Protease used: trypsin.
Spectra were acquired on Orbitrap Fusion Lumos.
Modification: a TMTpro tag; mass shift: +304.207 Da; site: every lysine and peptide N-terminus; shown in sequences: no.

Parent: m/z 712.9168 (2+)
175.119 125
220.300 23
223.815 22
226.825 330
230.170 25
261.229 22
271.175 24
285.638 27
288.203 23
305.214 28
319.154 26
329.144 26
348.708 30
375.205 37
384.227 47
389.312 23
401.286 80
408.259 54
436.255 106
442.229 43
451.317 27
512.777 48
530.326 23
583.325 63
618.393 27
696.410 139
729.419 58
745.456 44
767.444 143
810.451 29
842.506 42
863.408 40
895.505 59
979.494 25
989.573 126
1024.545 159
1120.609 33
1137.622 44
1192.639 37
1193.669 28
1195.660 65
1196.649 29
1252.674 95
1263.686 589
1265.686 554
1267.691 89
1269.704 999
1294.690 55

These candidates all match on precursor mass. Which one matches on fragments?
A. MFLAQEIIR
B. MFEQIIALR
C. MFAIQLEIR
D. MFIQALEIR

Final answer: A, MFLAQEIIR. Looking at matched b and y ions, we get 14 for A, 7 for B, 10 for C and 11 for D.

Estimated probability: 99%
Fragment assignments: {"175.119": "y1", "271.175": "y2-NH3", "288.203": "y2", "305.214": "cleaved tag", "329.144": "internal-AQE", "401.286": "y3", "408.259": "a1", "436.255": "b1", "442.229": "internal-LAQE", "530.326": "y4", "583.325": "b2", "696.410": "b3", "729.419": "y6", "767.444": "b4", "842.506": "y7", "895.505": "b5", "989.573": "y8", "1024.545": "b6", "1120.609": "b7-NH3", "1137.622": "b7"}